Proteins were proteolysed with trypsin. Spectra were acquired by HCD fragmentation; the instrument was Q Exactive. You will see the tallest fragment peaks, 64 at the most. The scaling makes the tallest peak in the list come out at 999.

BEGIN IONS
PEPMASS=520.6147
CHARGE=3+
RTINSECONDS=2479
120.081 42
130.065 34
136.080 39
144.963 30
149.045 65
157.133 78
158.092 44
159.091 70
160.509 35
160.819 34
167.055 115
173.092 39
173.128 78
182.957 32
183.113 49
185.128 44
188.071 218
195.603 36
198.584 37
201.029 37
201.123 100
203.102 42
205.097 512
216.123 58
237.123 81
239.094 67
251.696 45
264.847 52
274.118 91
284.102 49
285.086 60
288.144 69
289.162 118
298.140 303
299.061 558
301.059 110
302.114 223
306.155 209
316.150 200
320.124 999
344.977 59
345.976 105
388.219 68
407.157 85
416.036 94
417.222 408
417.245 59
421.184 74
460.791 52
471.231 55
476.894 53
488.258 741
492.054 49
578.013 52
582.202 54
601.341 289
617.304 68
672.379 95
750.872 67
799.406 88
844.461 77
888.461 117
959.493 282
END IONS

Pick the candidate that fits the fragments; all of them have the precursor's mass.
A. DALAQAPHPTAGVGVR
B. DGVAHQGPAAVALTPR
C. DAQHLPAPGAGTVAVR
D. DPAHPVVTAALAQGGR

The answer is D. The b and y ions that match come to 0 for A, 0 for B, 0 for C and 10 for D.

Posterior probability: 0.99
Fragment assignments: 158.092 = y1-17, 289.162 = y3, 306.155 = PAH internal, 417.222 = y4, 421.184 = b4, 471.231 = y5-17, 488.258 = y5, 601.341 = y6, 617.304 = b6, 672.379 = y7, 799.406 = b8-18, 844.461 = y9, 888.461 = b9, 959.493 = b10